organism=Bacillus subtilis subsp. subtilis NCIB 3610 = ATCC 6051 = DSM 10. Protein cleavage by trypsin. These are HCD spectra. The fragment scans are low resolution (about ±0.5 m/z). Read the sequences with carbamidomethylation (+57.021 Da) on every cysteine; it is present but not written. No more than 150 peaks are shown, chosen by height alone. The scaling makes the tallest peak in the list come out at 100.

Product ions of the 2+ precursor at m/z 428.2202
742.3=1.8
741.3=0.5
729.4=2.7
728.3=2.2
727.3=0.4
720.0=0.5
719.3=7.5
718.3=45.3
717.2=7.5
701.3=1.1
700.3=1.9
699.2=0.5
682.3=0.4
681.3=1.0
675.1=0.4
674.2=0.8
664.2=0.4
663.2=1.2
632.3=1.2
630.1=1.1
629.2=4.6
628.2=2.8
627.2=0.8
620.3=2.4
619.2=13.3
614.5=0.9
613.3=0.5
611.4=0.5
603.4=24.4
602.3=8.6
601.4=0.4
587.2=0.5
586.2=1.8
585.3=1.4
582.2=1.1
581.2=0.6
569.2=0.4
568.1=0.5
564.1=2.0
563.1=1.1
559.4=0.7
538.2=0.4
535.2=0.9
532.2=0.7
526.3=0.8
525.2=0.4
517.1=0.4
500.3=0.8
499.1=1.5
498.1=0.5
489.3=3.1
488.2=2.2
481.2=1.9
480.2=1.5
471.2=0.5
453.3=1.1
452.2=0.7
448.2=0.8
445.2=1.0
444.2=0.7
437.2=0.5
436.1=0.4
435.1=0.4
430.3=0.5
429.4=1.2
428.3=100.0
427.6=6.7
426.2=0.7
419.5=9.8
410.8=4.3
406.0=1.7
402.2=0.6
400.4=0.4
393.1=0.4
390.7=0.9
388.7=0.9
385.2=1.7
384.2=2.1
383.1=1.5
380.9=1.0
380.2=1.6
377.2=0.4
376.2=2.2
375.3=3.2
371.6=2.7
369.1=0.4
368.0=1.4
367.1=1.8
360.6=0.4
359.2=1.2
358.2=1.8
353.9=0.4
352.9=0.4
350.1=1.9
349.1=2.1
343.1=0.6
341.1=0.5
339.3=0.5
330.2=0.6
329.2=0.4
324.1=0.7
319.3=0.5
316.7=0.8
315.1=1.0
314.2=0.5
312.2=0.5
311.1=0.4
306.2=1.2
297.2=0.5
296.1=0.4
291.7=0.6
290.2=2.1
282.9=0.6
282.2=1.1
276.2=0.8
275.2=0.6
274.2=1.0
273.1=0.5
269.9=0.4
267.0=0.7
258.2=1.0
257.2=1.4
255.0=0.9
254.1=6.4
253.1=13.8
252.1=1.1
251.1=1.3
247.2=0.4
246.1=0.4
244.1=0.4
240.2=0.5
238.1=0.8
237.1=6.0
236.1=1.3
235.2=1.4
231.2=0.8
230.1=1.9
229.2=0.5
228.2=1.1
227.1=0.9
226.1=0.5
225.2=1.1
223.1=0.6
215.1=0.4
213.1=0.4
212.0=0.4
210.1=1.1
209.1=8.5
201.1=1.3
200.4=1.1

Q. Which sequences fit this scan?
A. HVSIEDR
Estimated confidence: near certain, 99%

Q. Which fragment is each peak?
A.
- y2, 290.2
- y5, 619.2
- y6, 718.3
- b2, 237.1
- b6, 681.3
- y5-NH3, 602.3
- y6-H2O, 700.3
- b3-H2O, 306.2
- a2, 209.1
- y5 iso1, 620.3
- b6 iso1, 682.3
- y6-H2O iso1, 701.3
- y6 iso1, 719.3

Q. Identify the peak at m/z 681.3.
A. m/z 681.3 represents b6, namely the first 6 residues (HVSIED), charge 1+.